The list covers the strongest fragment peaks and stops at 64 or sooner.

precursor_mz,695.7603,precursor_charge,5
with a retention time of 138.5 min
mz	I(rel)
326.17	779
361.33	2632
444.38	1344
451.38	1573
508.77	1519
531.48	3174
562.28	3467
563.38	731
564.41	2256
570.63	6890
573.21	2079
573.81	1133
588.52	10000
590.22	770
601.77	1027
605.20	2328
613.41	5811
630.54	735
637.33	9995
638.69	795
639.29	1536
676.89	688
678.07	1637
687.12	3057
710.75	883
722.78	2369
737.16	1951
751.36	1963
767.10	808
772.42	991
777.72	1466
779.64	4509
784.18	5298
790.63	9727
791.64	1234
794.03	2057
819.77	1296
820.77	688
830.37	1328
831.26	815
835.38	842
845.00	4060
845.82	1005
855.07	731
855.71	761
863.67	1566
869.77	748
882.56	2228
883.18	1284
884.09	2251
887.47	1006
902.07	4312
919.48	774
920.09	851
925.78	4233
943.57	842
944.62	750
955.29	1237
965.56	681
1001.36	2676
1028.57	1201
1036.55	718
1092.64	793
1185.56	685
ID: [TMTpro]-EQPLDEEMK[TMTpro]EAFQNAYLELGGLGER
Confidence in the match: 99%
Other possibilities: none close
Mods: a TMTpro tag on the N-terminus and a TMTpro tag on K9 | Monoisotopic mass: 3473.7634 Da | Error: +0.5 ppm | Protein match: Sodium/potassium-transporting ATPase subunit alpha-3 (Atp1a3, Q6PIC6) | Position in protein: 517-541 | Taxon: Mus musculus | Observed mass: 3473.765 Da | Stretches of unproven order: E1-Q2, P3-L4, M8-K9, N14-A15, E18-L19, G21-L22, G23-R25
Annotated peaks: 361.33 -> y3 +GER, 531.48 -> y5 +GL, 588.52 -> y6 +G, 830.37 -> y8 +EL, 943.57 -> y9 +L, 710.75 -> y13++, 784.18 -> y14++ +F, 819.77 -> y15++ +A, 884.09 -> y16++ +E, 777.72 -> y18+++ +MK[TMTpro], 902.07 -> y21+++ +DEE, 562.28 -> b2 +[TMTpro]-EQ, 772.42 -> b4 +PL, 887.47 -> b5 +D, 855.07 -> b9++, 919.48 -> b10++ +E, 955.29 -> b11++ +A, 1028.57 -> b12++ +F, 1092.64 -> b13++ +Q, 1185.56 -> b15++ +NA, 563.38 -> b2 isotope, 831.26 -> y8 isotope

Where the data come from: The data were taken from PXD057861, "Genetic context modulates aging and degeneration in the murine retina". Sample species: Mus musculus. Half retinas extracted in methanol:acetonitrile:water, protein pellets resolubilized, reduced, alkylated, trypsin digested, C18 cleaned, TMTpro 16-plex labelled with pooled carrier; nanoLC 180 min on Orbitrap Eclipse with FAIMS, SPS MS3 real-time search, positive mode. Recorded for this sample: material: retina; mixed conditions: nine mouse strains at 4, 12 and 18 months, both sexes, plus pooled carrier channel. The proteins underwent trypsin digestion. The mass spectrometer used was Orbitrap Eclipse, with CID as the fragmentation method. Fragment m/z values are accurate only to about 0.5.